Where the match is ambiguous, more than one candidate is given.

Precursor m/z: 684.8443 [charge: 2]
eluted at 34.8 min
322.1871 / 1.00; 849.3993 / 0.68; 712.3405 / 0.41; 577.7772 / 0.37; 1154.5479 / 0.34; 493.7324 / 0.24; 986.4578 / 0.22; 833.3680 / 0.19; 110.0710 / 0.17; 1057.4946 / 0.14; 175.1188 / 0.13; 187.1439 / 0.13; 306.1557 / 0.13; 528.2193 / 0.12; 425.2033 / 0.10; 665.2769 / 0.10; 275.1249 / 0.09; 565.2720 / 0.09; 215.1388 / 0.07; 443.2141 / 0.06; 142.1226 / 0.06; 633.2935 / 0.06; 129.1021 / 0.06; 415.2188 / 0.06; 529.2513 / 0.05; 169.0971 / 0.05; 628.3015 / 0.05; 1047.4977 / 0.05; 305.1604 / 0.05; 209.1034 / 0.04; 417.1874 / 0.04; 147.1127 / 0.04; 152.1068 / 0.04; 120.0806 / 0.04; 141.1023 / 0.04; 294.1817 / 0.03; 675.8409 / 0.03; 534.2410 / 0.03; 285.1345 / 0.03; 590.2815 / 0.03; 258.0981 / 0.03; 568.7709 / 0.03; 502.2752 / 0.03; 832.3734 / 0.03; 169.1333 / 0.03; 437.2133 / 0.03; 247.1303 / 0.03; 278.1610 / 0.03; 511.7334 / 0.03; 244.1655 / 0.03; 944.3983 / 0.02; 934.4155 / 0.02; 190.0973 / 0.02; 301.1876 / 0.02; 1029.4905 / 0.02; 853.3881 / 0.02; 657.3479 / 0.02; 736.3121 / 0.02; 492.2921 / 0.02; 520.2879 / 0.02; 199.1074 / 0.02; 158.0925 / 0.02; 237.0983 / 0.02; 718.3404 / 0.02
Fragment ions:
* 175.1188 = y1
* 322.1871 = y2
* 437.2133 = y3
* 565.2720 = y4
* 712.3405 = y5
* 849.3993 = y6
* 425.2033 = y6++
* 986.4578 = y7
* 493.7324 = y7++
* 1057.4946 = y8
* 529.2513 = y8++
* 1154.5479 = y9
* 577.7772 = y9++
* 628.3015 = y10++
* 215.1388 = b2
* 520.2879 = b5
* 657.3479 = b6
* 1047.4977 = b9
* 158.0925 = y1-NH3
* 305.1604 = y2-NH3
* 832.3734 = y6-NH3
* 568.7709 = y9-H2O++
* 294.1817 = b3-H2O
* 502.2752 = b5-H2O
* 1029.4905 = b9-H2O
* 187.1439 = a2
* 492.2921 = a5
* 675.8409 = precursor-H2O++
* 141.1023 = int. PA-CO
* 169.0971 = int. PA
* 199.1074 = int. TP
* 209.1034 = int. AH
* 247.1303 = int. HH-CO
* 275.1249 = int. HH
* 285.1345 = int. HF
* 306.1557 = int. PAH
* 443.2141 = int. PAHH
* 528.2193 = int. HFQD
* 590.2815 = int. PAHHF
* 718.3404 = int. PAHHFQ
* 110.0710 = imm(H)
* 120.0806 = imm(F)
Putative peptide: LTPAHHFQDFR
Match confidence: firm, 99%
Modified residues: none; Monoisotopic mass: 1367.6735 Da; Precursor error: +0.4 ppm; Backbone bonds with an ion: 10 of 10; Source protein: Phosphatidylinositol 4-phosphate 5-kinase type-1 gamma (PIP5K1C, O60331); Precursor neutral mass: 1367.674 Da; Order not fixed by the main ion series: none

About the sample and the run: Material from Homo sapiens was analysed. Frag. method: HCD.